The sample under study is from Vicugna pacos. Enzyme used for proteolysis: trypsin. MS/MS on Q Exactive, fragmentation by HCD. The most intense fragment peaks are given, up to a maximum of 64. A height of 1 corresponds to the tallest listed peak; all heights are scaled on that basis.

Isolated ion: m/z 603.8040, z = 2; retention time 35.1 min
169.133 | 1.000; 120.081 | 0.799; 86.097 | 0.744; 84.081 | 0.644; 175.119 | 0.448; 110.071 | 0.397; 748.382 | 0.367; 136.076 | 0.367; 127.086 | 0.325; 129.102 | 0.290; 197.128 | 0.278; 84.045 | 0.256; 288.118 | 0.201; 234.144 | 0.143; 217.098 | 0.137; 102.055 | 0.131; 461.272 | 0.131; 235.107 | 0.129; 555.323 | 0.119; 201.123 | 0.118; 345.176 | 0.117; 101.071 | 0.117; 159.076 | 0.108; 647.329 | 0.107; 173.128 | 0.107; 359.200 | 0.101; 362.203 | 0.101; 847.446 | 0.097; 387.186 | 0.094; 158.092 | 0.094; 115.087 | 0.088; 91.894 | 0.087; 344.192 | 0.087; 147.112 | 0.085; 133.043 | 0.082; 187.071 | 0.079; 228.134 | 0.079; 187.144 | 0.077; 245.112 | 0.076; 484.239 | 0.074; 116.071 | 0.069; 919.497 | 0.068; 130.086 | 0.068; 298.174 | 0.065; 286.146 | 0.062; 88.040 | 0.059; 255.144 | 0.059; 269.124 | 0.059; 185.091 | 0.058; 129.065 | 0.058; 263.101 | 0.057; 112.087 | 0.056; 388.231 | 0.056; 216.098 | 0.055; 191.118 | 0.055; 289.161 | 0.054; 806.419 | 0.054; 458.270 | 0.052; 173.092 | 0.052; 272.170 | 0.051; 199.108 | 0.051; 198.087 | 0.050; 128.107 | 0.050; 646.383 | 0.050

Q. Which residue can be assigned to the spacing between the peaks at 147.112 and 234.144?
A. Spacing 87.032 -> serine (S), residue mass 87.032.

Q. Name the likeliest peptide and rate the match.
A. FDPVTGEVQSK
Confidence: 99%
Alternative assignments: none close

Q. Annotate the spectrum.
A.
ion	m/z
F immonium	120.081
K-NH3 immonium	84.081
y(7)	748.382
y(1)-H2O	129.102
E-H2O immonium	84.045
internal TGE	288.118
y(2)	234.144
E immonium	102.055
y(4)	461.272
a(2)	235.107
y(3)-NH3	345.176
Q immonium	101.071
y(6)	647.329
y(3)	362.203
y(8)	847.446
internal VTGE	387.186
y(3)-H2O	344.192
y(1)	147.112
internal PVTGE	484.239
y(1)-NH3	130.086
internal PVT	298.174
D immonium	88.040
b(2)	263.101

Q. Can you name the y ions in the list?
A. y1, y2, y3, y4, y6, y7 and y8.

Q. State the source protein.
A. Hemopexin (HPX, A0A6I9I7Y0), residues 206 to 216.

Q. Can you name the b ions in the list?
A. b2.